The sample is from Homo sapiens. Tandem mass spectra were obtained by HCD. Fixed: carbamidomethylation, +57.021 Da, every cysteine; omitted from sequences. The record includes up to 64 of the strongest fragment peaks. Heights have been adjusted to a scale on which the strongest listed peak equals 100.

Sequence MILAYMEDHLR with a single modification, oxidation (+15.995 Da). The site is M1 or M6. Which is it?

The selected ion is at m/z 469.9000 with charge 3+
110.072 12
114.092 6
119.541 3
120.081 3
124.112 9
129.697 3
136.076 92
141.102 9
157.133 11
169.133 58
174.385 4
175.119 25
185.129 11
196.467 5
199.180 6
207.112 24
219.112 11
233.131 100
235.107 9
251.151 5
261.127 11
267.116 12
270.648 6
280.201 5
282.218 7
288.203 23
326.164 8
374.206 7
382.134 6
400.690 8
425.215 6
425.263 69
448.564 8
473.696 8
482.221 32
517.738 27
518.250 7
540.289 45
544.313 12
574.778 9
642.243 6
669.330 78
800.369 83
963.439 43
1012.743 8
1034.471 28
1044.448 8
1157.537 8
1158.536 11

Evidence: y7(2+) at 482.221, y6 at 800.369 and y7 at 963.439. Fits M1. Does not fit M6. M1 is the site: M(ox)ILAYMEDHLR.

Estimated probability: 0.90
Ions assigned: {"a2": 233.131, "imm(Y)": 136.076, "y6": 800.369, "y5": 669.330, "y3": 425.263, "y4": 540.289, "y7": 963.439, "y7(2+)": 482.221, "y8": 1034.471, "y8(2+)": 517.738, "y1": 175.119, "internal AY-CO": 207.112, "y2": 288.203, "imm(H)": 110.072, "b5-CH4SO": 544.313, "internal LA": 185.129, "internal LA-CO": 157.133, "b2": 261.127, "internal AY": 235.107, "y5-H2O(2+)": 326.164, "p-CH4SO(3+)": 448.564, "y6(2+)": 400.690, "y4(2+)": 270.648, "internal EDH": 382.134, "internal HL": 251.151}